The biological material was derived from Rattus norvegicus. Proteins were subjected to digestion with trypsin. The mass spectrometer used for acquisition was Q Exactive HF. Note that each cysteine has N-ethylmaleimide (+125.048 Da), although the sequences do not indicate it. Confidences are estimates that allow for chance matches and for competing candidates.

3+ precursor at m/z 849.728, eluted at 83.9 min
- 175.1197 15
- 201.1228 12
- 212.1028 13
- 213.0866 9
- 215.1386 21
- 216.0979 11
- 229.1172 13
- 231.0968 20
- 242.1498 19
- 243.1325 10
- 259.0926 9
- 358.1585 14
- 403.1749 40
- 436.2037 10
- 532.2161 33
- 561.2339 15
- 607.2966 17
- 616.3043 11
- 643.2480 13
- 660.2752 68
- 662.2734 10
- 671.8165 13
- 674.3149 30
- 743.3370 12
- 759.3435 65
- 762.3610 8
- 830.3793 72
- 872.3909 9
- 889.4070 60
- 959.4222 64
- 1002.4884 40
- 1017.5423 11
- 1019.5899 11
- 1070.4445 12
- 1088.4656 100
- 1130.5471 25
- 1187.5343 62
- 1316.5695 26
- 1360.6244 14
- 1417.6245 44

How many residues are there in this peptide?
A total of 21 residues.

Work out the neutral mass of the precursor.
2546.162 Da, found by subtracting 1.00728 from the m/z and multiplying the difference by 3.

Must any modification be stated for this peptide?
No, none to report.

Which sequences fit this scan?
KMDADLSQLQTEVEEAVQECR - confident

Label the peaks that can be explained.
175.1197 = y1, 201.1228 = int(LS), 213.0866 = int(TE-H2O), 216.0979 = int(SQ), 229.1172 = int(DL), 231.0968 = int(TE), 242.1498 = int(QL), 259.0926 = int(EE), 358.1585 = int(EVE), 403.1749 = y2, 436.2037 = b8-H2O²⁺, 532.2161 = y3, 561.2339 = b5, 607.2966 = b11-H2O²⁺, 616.3043 = b11²⁺, 643.2480 = y4-NH3, 660.2752 = y4, 671.8165 = b12-H2O²⁺, 674.3149 = b6, 743.3370 = b7-H2O, 759.3435 = y5, 830.3793 = y6, 889.4070 = b8, 959.4222 = y7, 1002.4884 = b9, 1070.4445 = y8-H2O, 1088.4656 = y8, 1130.5471 = b10, 1187.5343 = y9, 1316.5695 = y10, 1417.6245 = y11

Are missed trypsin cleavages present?
1; cleavage was missed after K1.

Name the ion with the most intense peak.
That's y8 at m/z 1088.4656, in other words the last 8 residues (EEAVQECR), charge 1+.